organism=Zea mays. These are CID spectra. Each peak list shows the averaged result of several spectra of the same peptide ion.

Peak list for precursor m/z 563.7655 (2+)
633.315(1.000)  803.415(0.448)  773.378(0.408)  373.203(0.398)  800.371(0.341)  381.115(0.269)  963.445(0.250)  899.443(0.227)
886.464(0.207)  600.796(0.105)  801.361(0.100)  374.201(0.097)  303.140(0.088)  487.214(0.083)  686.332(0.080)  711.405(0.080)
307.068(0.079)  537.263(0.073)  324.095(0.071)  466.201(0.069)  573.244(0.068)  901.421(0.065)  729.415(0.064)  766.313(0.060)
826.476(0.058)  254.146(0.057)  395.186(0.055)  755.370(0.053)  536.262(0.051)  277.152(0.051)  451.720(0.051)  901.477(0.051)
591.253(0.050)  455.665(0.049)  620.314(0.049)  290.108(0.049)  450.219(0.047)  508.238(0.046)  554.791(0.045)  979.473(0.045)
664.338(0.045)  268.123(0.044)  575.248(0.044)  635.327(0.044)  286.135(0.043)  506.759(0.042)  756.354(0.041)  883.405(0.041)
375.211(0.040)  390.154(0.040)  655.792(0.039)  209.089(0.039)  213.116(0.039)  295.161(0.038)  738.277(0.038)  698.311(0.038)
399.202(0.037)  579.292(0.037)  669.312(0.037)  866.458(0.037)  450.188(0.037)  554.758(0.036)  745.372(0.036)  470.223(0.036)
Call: YC[Carbamidomethyl]GIPYPEK - 99%
Formula: C52H75N11O15S
Matched intensity: 44%
Bond coverage: 6 of 8
Residues the ladder does not order: P7-K9
Assigned peaks: b2 (324.10), y3 (373.20), int IPY (374.20), b3 (381.12), int YPE (390.15), int PYPE (487.21), y4 (536.26), precursor-H2O^2+ (554.76), b5-H2O (573.24), b5 (591.25), y5 (633.32), y7 (803.42), y8 (963.45)